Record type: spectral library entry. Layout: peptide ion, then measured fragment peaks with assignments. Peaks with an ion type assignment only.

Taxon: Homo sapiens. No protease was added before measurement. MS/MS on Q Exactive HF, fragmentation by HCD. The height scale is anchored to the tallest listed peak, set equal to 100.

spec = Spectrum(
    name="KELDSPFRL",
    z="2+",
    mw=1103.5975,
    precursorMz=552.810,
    data={
    84.045: (12, "imm(E-H2O)"),
    84.082: (34, "imm(K-NH3)"),
    86.097: (100, "imm(L/I)"),
    101.108: (4, "a1"),
    102.056: (30, "imm(E)"),
    120.081: (5, "imm(F)"),
    132.102: (46, "y1"),
    240.135: (8, "b2-H2O"),
    241.119: (3, "b2-NH3"),
    486.259: (2, "b4"),
    532.327: (4, "y4"),
    619.358: (14, "y5"),
    734.386: (8, "y6"),
    847.469: (13, "y7"),
    976.515: (11, "y8")
}
)
Chance of being right: 99%